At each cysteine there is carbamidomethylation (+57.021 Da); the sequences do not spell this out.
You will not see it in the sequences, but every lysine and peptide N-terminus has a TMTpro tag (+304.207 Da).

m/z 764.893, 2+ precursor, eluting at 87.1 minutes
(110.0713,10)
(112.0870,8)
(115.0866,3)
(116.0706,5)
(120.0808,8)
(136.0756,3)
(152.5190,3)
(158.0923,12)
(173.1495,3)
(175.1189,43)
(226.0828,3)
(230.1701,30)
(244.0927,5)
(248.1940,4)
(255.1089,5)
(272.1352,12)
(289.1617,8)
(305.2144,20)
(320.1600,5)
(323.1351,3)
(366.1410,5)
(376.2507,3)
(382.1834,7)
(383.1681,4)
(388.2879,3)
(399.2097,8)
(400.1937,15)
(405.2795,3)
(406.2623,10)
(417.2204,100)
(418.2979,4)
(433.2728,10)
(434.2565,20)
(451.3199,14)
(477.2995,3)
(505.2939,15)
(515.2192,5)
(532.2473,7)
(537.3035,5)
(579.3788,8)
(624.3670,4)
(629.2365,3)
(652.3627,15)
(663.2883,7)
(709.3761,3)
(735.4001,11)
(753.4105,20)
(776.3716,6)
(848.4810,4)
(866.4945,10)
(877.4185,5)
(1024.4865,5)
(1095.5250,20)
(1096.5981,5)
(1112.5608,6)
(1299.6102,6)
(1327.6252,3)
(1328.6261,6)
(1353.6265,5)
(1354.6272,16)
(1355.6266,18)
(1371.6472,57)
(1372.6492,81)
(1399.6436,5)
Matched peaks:
* 112.0870 = imm(R-NH3)
* 120.0808 = imm(F)
* 158.0923 = y(1)-NH3
* 175.1189 = y(1)
* 244.0927 = internal DQ
* 272.1352 = y(2)-NH3
* 289.1617 = y(2)
* 305.2144 = whole tag
* 320.1600 = internal AFT
* 399.2097 = y(3)-H2O
* 400.1937 = y(3)-NH3
* 406.2623 = a(1)
* 417.2204 = y(3)
* 434.2565 = b(1)
* 477.2995 = a(2)
* 505.2939 = b(2)
* 515.2192 = y(4)-NH3
* 532.2473 = y(4)
* 624.3670 = a(3)
* 652.3627 = b(3)
* 663.2883 = y(5)
* 735.4001 = b(4)-H2O
* 753.4105 = b(4)
* 776.3716 = y(6)
* 848.4810 = b(5)-H2O
* 866.4945 = b(5)
* 877.4185 = y(7)
* 1024.4865 = y(8)
* 1095.5250 = y(9)
* 1112.5608 = b(7)
Possible peptides: {"EAFTIMDQNR": "70%", "EAFTLMDQNR": "25%"}
Mass alone cannot separate the I and L versions.
Precursor neutral mass: 1527.771 Da

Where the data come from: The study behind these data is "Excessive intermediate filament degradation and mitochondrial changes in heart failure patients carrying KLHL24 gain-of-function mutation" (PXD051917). organism=Homo sapiens. Peptides were generated by digestion with trypsin. The spectra come from Orbitrap Exploris 480, and fragmentation was by HCD.